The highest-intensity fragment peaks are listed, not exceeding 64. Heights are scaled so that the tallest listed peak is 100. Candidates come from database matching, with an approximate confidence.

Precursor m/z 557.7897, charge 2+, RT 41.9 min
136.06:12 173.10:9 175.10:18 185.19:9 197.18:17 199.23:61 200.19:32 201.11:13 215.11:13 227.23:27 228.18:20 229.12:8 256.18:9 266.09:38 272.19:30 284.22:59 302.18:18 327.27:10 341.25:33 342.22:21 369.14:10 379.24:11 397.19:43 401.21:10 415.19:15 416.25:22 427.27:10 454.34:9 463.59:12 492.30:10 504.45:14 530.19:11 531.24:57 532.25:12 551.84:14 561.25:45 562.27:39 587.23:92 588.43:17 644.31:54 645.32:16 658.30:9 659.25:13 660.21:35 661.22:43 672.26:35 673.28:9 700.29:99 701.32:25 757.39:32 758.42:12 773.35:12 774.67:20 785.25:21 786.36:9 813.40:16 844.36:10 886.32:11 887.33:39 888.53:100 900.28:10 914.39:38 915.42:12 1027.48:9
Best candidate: (ac)-ATSILGEEPR (likely, 70%); or (ac)-ATSLLGEEPR (unlikely, 30%)
The sequence fits with Ile and with Leu.
Measured neutral mass: 1113.565 Da
Peak annotations, taking the likeliest candidate:
| m/z | ion |
|---|---|
| 175.10 | y(1) |
| 197.18 | b(2)-H2O |
| 215.11 | b(2) |
| 272.19 | y(2) |
| 284.22 | b(3)-H2O |
| 302.18 | b(3) |
| 397.19 | b(4)-H2O |
| 401.21 | y(3) |
| 415.19 | b(4) |
| 530.19 | y(4) |
| 587.23 | y(5) |
| 588.43 | y(5) 13C |
| 700.29 | y(6) |
| 701.32 | y(6) 13C |
| 813.40 | y(7) |
| 900.28 | y(8) |

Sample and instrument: The study's record names Homo sapiens and Human coronavirus OC43. The sample: strain: HEK293; material: cells. The peptides come from proteins digested with trypsin. Acquired on Orbitrap Fusion Lumos with HCD. The fragment scans are low resolution (about ±0.5 m/z).